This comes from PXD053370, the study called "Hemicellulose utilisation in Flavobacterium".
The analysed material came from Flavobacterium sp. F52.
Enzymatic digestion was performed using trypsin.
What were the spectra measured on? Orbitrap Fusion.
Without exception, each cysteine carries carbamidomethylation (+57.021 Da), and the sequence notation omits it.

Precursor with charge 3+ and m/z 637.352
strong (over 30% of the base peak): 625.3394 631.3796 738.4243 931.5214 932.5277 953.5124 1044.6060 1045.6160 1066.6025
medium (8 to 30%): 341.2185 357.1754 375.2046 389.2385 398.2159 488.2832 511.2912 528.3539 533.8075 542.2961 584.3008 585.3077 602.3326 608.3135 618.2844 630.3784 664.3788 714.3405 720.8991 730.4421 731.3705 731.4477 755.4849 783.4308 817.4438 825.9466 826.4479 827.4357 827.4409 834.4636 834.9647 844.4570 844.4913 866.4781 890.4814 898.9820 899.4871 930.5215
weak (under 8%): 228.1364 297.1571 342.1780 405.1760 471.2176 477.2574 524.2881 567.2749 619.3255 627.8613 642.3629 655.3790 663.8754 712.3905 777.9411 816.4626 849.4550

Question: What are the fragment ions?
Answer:
y8 953.5124
y5 625.3394
y9 1066.6025
y6 738.4243
y15^2 isotope 899.4871
y14^2 isotope 834.9647
b6 731.3705
y14^2 834.4636
y12^2 720.8991
b3 357.1754
y7 866.4781
y15^2 898.9820
b7 844.4570
INF internal 375.2046
y15-17^2 890.4814
b5 584.3008
y9^2 533.8075
y3 398.2159
y4 511.2912
INFL internal 488.2832
b7-18 826.4479
b6-17 714.3405
y14-17^2 825.9466
y5-17 608.3135
b7-17 827.4357
b5-17 567.2749
y7-17 849.4550
y8^2 477.2574
a7 816.4626
y11^2 663.8754
NIN internal 342.1780
ENIN internal 471.2176
y12-17^2 712.3905

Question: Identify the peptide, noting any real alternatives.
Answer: IENINFLLSQINLNHK
Estimated confidence: 99%
Probable second peptide in the scan: NILSNVGALLEK, charge 2, m/z 635.87; its peaks: b3 341.2185, y3 389.2385, y6 630.3784, y9 930.5215